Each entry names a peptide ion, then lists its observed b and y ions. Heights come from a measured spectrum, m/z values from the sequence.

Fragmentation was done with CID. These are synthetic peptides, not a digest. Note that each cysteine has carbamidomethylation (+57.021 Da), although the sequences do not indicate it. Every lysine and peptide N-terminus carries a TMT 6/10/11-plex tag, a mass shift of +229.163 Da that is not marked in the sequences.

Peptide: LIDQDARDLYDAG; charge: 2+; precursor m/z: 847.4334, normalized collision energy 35
343.2543 50 b1
456.3383 40 b2
521.2982 20 b7 2+
562.2543 10 y10 2+
571.3653 300 b3
578.8116 140 b8 2+
619.7678 20 y11 2+
635.3536 30 b9 2+
699.4238 30 b4
716.8853 50 b10 2+
774.3988 999 b11 2+
809.9174 230 b12 2+
814.4508 529 b5
880.4159 470 y8
885.4879 20 b6
995.4429 10 y9
1123.5015 100 y10
1238.5284 30 y11
1351.6124 30 y12

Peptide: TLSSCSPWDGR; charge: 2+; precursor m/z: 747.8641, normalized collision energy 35
232.1404 420 y2
331.2179 130 b1
347.1674 30 y3
359.1694 30 y6 2+
444.3019 140 b2
531.3340 100 b3
533.2466 30 y4
582.7587 20 y10 2+
618.3660 80 b4
630.2994 170 y5
717.3315 310 y6
778.3967 120 b5
865.4287 350 b6
877.3621 40 y7
964.3942 110 y8
1051.4261 180 y9
1148.5608 110 b8
1164.5103 140 y10
1263.5876 999 b9
1320.6091 50 b10

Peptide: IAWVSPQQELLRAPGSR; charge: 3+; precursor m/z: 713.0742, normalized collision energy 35
262.1510 14 y2
322.1854 14 y6 2+
343.2543 261 b1
414.2914 232 b2
416.2252 232 y4
435.2694 188 y8 2+
487.2623 188 y5
563.8200 29 y10 2+
600.3707 319 b3
627.8493 87 y11 2+
643.3634 29 y6
676.3757 304 y12 2+
699.4391 420 b4
719.8917 145 y13 2+
756.4475 43 y7
769.4259 434 y14 2+
786.4711 507 b5
825.9801 232 b12 2+
861.4987 116 b13 2+
862.4656 420 y15 2+
869.5316 43 y8
883.5239 29 b6
897.9841 999 y16 2+
910.0250 14 b14 2+
938.5358 72 b15 2+
982.0518 261 b16 2+
1011.5825 72 b7
1139.6411 14 b8
1268.6836 72 b9
1494.8518 14 b11

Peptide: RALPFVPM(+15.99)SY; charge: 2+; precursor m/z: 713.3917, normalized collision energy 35
269.1132 30 y2
386.2713 20 b1
407.7605 30 b5 2+
416.1486 20 y3
457.3084 110 b2
505.8211 80 b7 2+
513.2014 440 y4
570.3925 170 b3
579.3387 130 b8 2+
612.2698 30 y5
622.8548 80 b9 2+
667.4453 10 b4
814.5137 90 b5
856.3909 70 y7
913.5821 999 b6
1157.6703 10 b8

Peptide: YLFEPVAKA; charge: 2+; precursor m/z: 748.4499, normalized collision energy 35
393.2336 310 b1
447.3128 100 y2
506.3176 340 b2
518.3500 150 y3
617.4184 30 y4
653.3860 310 b3
703.9260 390 b8 2+
714.4711 999 y5
782.4286 789 b4
843.5137 230 y6
879.4814 30 b5
978.5498 90 b6
990.5822 420 y7
1049.5869 70 b7
1103.6663 280 y8